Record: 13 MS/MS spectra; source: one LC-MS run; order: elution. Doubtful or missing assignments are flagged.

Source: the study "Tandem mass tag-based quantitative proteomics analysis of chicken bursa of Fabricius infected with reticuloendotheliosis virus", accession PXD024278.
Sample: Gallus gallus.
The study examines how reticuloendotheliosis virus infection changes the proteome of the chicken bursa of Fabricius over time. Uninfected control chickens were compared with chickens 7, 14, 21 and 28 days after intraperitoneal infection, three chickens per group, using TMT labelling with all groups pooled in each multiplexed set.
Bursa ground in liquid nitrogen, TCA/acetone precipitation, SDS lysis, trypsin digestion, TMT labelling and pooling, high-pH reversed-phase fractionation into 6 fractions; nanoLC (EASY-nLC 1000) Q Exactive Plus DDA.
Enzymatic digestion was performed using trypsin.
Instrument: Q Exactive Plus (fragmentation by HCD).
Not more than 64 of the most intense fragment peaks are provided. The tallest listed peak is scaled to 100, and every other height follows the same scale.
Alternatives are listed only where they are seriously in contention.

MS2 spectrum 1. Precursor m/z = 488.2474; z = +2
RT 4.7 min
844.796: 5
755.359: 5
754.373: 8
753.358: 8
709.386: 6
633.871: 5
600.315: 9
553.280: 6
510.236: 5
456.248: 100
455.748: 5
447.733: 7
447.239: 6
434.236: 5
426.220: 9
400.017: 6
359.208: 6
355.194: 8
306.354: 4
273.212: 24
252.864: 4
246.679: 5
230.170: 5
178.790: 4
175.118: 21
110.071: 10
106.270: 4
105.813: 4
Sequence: no reliable match

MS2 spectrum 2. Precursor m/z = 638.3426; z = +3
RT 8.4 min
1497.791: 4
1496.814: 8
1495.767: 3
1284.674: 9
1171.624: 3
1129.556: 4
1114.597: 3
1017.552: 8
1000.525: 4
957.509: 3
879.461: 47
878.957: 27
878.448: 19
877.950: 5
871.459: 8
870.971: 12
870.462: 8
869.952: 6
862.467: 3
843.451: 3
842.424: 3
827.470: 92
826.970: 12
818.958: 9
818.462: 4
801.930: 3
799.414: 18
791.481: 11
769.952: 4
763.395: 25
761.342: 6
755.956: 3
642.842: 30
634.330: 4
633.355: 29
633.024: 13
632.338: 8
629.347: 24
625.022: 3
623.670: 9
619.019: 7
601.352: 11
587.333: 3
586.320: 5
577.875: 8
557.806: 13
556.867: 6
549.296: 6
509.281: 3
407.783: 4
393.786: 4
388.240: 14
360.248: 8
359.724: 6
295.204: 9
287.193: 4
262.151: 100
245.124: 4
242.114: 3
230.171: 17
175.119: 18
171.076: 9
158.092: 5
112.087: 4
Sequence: none found

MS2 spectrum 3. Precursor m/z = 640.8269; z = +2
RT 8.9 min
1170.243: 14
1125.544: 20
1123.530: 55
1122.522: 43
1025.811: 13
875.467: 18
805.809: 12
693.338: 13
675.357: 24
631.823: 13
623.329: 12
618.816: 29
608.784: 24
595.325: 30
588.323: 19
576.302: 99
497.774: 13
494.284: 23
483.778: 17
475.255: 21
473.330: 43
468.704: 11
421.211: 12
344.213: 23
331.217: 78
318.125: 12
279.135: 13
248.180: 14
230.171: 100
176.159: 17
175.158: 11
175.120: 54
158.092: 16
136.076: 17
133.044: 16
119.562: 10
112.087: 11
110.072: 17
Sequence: (tmt)-TQESVTAC(cam)R (0.75)
Identified fragments:
1170.243: 14 "unassigned"
1125.544: 20 "unassigned"
1123.530: 55 "unassigned"
1122.522: 43 "unassigned"
1025.811: 13 "unassigned"
875.467: 18 "b6"
805.809: 12 "unassigned"
693.338: 13 "y6"
675.357: 24 "b4"
631.823: 13 "precursor-H2O++"
623.329: 12 "unassigned"
618.816: 29 "unassigned"
608.784: 24 "unassigned"
595.325: 30 "unassigned"
588.323: 19 "b3"
576.302: 99 "unassigned"
497.774: 13 "unassigned"
494.284: 23 "unassigned"
483.778: 17 "unassigned"
475.255: 21 "unassigned"
473.330: 43 "unassigned"
468.704: 11 "unassigned"
421.211: 12 "unassigned"
344.213: 23 "unassigned"
331.217: 78 "b1"
318.125: 12 "y2-NH3"
279.135: 13 "unassigned"
248.180: 14 "unassigned"
230.171: 100 "intact tag"
176.159: 17 "unassigned"
175.158: 11 "unassigned"
175.120: 54 "y1"
158.092: 16 "y1-NH3"
136.076: 17 "unassigned"
133.044: 16 "imm C(cam)"
119.562: 10 "unassigned"
112.087: 11 "imm R-NH3"
110.072: 17 "unassigned"

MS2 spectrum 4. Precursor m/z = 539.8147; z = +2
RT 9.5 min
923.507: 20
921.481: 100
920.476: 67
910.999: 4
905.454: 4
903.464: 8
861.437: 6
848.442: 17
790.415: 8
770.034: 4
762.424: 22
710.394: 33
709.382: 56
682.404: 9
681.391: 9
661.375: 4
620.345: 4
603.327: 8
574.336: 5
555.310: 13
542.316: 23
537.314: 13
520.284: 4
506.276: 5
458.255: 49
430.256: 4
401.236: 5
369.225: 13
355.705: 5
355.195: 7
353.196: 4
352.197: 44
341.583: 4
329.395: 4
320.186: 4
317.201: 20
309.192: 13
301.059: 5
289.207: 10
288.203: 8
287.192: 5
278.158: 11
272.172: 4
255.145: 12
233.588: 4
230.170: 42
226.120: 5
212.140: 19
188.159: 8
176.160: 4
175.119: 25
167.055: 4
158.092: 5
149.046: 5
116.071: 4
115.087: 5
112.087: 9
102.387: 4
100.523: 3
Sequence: (tmt)-SPQPAPPR (0.75)
Identified fragments:
923.507: 20 "unassigned"
921.481: 100 "unassigned"
920.476: 67 "unassigned"
910.999: 4 "unassigned"
905.454: 4 "unassigned"
903.464: 8 "unassigned"
861.437: 6 "unassigned"
848.442: 17 "unassigned"
790.415: 8 "b6-NH3"
770.034: 4 "unassigned"
762.424: 22 "y7"
710.394: 33 "b5"
709.382: 56 "unassigned"
682.404: 9 "a5"
681.391: 9 "unassigned"
661.375: 4 "unassigned"
620.345: 4 "unassigned"
603.327: 8 "unassigned"
574.336: 5 "unassigned"
555.310: 13 "unassigned"
542.316: 23 "b3"
537.314: 13 "y5"
520.284: 4 "y5-NH3"
506.276: 5 "unassigned"
458.255: 49 "unassigned"
430.256: 4 "unassigned"
401.236: 5 "unassigned"
369.225: 13 "y3"
355.705: 5 "unassigned"
355.195: 7 "unassigned"
353.196: 4 "unassigned"
352.197: 44 "y3-NH3"
341.583: 4 "unassigned"
329.395: 4 "unassigned"
320.186: 4 "unassigned"
317.201: 20 "b1"
309.192: 13 "unassigned"
301.059: 5 "unassigned"
289.207: 10 "a1"
288.203: 8 "unassigned"
287.192: 5 "unassigned"
278.158: 11 "unassigned"
272.172: 4 "y2"
255.145: 12 "y2-NH3"
233.588: 4 "unassigned"
230.170: 42 "intact tag"
226.120: 5 "unassigned"
212.140: 19 "unassigned"
188.159: 8 "unassigned"
176.160: 4 "unassigned"
175.119: 25 "y1"
167.055: 4 "unassigned"
158.092: 5 "y1-NH3"
149.046: 5 "unassigned"
116.071: 4 "unassigned"
115.087: 5 "unassigned"
112.087: 9 "imm R-NH3"
102.387: 4 "unassigned"
100.523: 3 "unassigned"

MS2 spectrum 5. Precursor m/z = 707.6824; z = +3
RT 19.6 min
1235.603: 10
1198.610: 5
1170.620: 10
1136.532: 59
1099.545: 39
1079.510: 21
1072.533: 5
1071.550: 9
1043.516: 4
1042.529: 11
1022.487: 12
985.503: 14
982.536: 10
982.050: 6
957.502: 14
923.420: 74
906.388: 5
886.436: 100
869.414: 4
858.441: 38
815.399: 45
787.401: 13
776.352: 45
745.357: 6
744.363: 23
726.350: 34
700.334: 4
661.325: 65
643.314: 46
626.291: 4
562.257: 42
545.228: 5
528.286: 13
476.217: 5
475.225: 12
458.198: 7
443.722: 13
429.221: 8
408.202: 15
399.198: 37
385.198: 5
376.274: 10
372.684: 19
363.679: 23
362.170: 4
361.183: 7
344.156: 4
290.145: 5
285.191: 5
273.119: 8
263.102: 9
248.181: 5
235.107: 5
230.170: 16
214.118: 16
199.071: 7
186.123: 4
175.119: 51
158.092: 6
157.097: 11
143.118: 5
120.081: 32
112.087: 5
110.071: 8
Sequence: none found

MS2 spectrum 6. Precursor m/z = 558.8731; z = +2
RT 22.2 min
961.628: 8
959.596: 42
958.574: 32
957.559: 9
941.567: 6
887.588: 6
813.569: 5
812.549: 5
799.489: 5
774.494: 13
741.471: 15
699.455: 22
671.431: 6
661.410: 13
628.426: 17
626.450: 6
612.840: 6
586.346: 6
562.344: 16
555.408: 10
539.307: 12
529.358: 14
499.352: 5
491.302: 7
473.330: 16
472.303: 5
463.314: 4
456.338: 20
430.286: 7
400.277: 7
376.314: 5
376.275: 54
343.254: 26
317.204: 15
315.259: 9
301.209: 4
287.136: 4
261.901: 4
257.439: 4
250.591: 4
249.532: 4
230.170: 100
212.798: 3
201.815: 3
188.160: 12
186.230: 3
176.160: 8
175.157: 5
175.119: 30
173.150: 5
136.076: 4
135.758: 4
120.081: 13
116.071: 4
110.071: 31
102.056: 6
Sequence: not identified

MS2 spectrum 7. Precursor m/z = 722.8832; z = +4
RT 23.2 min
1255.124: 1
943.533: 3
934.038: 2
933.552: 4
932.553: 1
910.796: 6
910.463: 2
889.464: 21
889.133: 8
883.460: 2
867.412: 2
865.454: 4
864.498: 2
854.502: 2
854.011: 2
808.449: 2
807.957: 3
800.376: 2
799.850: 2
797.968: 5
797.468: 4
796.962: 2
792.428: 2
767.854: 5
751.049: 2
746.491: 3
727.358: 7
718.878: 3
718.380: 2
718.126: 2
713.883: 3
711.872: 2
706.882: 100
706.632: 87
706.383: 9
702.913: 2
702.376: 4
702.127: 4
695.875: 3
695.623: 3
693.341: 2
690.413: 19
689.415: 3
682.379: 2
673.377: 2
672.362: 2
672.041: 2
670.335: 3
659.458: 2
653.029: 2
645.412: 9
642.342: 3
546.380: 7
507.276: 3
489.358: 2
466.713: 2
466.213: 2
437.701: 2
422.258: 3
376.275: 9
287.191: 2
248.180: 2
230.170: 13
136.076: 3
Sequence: unknown

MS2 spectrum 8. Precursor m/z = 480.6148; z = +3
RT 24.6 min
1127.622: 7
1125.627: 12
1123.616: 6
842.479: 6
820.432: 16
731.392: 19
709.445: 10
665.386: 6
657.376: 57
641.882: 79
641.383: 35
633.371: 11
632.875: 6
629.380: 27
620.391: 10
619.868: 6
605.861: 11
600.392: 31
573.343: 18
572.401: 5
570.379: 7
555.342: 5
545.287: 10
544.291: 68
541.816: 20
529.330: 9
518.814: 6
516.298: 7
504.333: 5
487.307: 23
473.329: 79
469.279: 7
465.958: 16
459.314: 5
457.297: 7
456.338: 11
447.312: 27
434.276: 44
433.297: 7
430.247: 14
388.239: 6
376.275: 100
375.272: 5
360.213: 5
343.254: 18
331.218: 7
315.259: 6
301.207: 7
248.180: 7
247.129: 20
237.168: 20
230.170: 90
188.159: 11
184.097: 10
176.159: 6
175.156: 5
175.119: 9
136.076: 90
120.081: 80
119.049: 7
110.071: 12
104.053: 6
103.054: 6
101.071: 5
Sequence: (tmt)-AENIYFPK(tmt) (0.95)
Chemical formula: C63[13C]8H108N12[15N]2O17; Bond coverage: 7 of 7; Taxon: Gallus gallus
Identified fragments:
1127.622: 7 "unassigned"
1125.627: 12 "unassigned"
1123.616: 6 "unassigned"
842.479: 6 "unassigned"
820.432: 16 "b5"
731.392: 19 "unassigned"
709.445: 10 "unassigned"
665.386: 6 "unassigned"
657.376: 57 "b4"
641.882: 79 "unassigned"
641.383: 35 "unassigned"
633.371: 11 "unassigned"
632.875: 6 "unassigned"
629.380: 27 "a4"
620.391: 10 "y3"
619.868: 6 "unassigned"
605.861: 11 "unassigned"
600.392: 31 "unassigned"
573.343: 18 "unassigned"
572.401: 5 "unassigned"
570.379: 7 "unassigned"
555.342: 5 "unassigned"
545.287: 10 "unassigned"
544.291: 68 "b3"
541.816: 20 "unassigned"
529.330: 9 "unassigned"
518.814: 6 "unassigned"
516.298: 7 "a3"
504.333: 5 "unassigned"
487.307: 23 "unassigned"
473.329: 79 "y2"
469.279: 7 "unassigned"
465.958: 16 "unassigned"
459.314: 5 "unassigned"
457.297: 7 "unassigned"
456.338: 11 "unassigned"
447.312: 27 "unassigned"
434.276: 44 "unassigned"
433.297: 7 "unassigned"
430.247: 14 "b2"
388.239: 6 "unassigned"
376.275: 100 "y1"
375.272: 5 "unassigned"
360.213: 5 "unassigned"
343.254: 18 "unassigned"
331.218: 7 "unassigned"
315.259: 6 "unassigned"
301.207: 7 "b1"
248.180: 7 "unassigned"
247.129: 20 "unassigned"
237.168: 20 "y2++"
230.170: 90 "intact tag"
188.159: 11 "unassigned"
184.097: 10 "unassigned"
176.159: 6 "unassigned"
175.156: 5 "unassigned"
175.119: 9 "unassigned"
136.076: 90 "imm Y"
120.081: 80 "imm F"
119.049: 7 "unassigned"
110.071: 12 "unassigned"
104.053: 6 "unassigned"
103.054: 6 "unassigned"
101.071: 5 "unassigned"

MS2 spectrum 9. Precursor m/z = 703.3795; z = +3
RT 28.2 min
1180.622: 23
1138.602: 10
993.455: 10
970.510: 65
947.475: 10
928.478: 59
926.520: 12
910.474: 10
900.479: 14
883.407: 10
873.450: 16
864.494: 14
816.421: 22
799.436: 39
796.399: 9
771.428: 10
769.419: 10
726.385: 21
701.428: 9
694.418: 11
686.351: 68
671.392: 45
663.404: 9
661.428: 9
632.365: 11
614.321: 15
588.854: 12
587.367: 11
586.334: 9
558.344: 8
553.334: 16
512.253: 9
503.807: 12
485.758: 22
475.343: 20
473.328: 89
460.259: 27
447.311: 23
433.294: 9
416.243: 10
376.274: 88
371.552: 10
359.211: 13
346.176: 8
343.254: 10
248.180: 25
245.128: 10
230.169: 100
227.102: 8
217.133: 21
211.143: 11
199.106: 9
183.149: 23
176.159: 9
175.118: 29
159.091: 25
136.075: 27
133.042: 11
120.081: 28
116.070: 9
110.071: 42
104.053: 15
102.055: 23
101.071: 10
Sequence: (tmt)-ETPEIEPLPFTLAHER (0.99)
Chemical formula: C93[13C]4H151N22[15N]O29; Bond coverage: 10 of 15; Taxon: Gallus gallus
Identified fragments:
1180.622: 23 "unassigned"
1138.602: 10 "b8"
993.455: 10 "unassigned"
970.510: 65 "y8"
947.475: 10 "unassigned"
928.478: 59 "b6"
926.520: 12 "unassigned"
910.474: 10 "b6-H2O"
900.479: 14 "a6"
883.407: 10 "unassigned"
873.450: 16 "y7"
864.494: 14 "unassigned"
816.421: 22 "y14-NH3++"
799.436: 39 "b5"
796.399: 9 "unassigned"
771.428: 10 "unassigned"
769.419: 10 "unassigned"
726.385: 21 "y6"
701.428: 9 "unassigned"
694.418: 11 "unassigned"
686.351: 68 "b4"
671.392: 45 "unassigned"
663.404: 9 "unassigned"
661.428: 9 "unassigned"
632.365: 11 "unassigned"
614.321: 15 "unassigned"
588.854: 12 "unassigned"
587.367: 11 "unassigned"
586.334: 9 "unassigned"
558.344: 8 "unassigned"
553.334: 16 "unassigned"
512.253: 9 "y4"
503.807: 12 "unassigned"
485.758: 22 "y8++"
475.343: 20 "unassigned"
473.328: 89 "unassigned"
460.259: 27 "b2"
447.311: 23 "unassigned"
433.294: 9 "unassigned"
416.243: 10 "unassigned"
376.274: 88 "unassigned"
371.552: 10 "unassigned"
359.211: 13 "b1"
346.176: 8 "int. PFT"
343.254: 10 "unassigned"
248.180: 25 "unassigned"
245.128: 10 "unassigned"
230.169: 100 "intact tag"
227.102: 8 "unassigned"
217.133: 21 "unassigned"
211.143: 11 "unassigned"
199.106: 9 "unassigned"
183.149: 23 "unassigned"
176.159: 9 "unassigned"
175.118: 29 "y1"
159.091: 25 "unassigned"
136.075: 27 "unassigned"
133.042: 11 "unassigned"
120.081: 28 "imm F"
116.070: 9 "unassigned"
110.071: 42 "imm H"
104.053: 15 "unassigned"
102.055: 23 "imm E"
101.071: 10 "unassigned"

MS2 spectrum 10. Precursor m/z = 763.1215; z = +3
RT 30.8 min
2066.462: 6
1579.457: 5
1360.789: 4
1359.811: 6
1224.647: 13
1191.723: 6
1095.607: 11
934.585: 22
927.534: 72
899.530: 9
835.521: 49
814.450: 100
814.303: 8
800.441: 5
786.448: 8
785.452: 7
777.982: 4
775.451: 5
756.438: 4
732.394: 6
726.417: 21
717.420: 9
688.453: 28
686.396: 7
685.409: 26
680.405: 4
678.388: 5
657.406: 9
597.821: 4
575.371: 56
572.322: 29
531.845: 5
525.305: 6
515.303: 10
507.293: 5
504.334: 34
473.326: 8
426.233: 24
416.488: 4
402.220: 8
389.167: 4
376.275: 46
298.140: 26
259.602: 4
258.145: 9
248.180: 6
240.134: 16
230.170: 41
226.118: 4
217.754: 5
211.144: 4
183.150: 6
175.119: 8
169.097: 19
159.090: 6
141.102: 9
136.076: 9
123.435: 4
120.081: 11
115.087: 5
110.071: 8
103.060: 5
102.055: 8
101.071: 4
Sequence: unidentified

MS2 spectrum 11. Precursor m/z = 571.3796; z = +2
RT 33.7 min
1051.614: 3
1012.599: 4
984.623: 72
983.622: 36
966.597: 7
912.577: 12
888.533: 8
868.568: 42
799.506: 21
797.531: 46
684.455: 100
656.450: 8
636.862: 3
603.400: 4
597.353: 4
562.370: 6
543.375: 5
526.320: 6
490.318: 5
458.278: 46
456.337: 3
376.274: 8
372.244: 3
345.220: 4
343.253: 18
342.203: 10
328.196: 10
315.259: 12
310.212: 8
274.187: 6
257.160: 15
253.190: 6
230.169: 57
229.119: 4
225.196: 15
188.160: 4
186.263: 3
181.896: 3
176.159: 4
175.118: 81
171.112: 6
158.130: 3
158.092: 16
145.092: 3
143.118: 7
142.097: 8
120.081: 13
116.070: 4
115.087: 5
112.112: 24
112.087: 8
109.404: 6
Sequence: (tmt)-LDLLLAVR (0.90)
Chemical formula: C50[13C]4H97N12[15N]O13; Bond coverage: 5 of 7; Taxon: Gallus gallus
Identified fragments:
1051.614: 3 "unassigned"
1012.599: 4 "unassigned"
984.623: 72 "unassigned"
983.622: 36 "unassigned"
966.597: 7 "unassigned"
912.577: 12 "unassigned"
888.533: 8 "unassigned"
868.568: 42 "b6"
799.506: 21 "y7"
797.531: 46 "b5"
684.455: 100 "unassigned"
656.450: 8 "unassigned"
636.862: 3 "unassigned"
603.400: 4 "unassigned"
597.353: 4 "unassigned"
562.370: 6 "precursor-H2O++"
543.375: 5 "a3"
526.320: 6 "unassigned"
490.318: 5 "unassigned"
458.278: 46 "b2"
456.337: 3 "unassigned"
376.274: 8 "unassigned"
372.244: 3 "unassigned"
345.220: 4 "y3"
343.253: 18 "b1"
342.203: 10 "int. DLL"
328.196: 10 "y3-NH3"
315.259: 12 "a1"
310.212: 8 "unassigned"
274.187: 6 "y2"
257.160: 15 "y2-NH3"
253.190: 6 "unassigned"
230.169: 57 "intact tag"
229.119: 4 "int. DL"
225.196: 15 "unassigned"
188.160: 4 "unassigned"
186.263: 3 "unassigned"
181.896: 3 "unassigned"
176.159: 4 "unassigned"
175.118: 81 "y1"
171.112: 6 "int. AV"
158.130: 3 "unassigned"
158.092: 16 "y1-NH3"
145.092: 3 "unassigned"
143.118: 7 "int. AV-CO"
142.097: 8 "unassigned"
120.081: 13 "unassigned"
116.070: 4 "unassigned"
115.087: 5 "unassigned"
112.112: 24 "unassigned"
112.087: 8 "imm R-NH3"
109.404: 6 "unassigned"

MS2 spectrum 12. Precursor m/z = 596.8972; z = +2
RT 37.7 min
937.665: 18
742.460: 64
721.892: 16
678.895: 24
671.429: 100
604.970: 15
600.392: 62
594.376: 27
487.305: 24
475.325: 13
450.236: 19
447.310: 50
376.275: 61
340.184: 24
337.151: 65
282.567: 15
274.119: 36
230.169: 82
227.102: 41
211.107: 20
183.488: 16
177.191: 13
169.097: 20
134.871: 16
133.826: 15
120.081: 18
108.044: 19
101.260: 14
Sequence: unknown

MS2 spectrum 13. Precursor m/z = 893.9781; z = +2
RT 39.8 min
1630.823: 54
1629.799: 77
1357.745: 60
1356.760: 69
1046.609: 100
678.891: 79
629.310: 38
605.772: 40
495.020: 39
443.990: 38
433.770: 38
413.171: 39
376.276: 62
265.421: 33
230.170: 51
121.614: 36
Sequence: no peptide assigned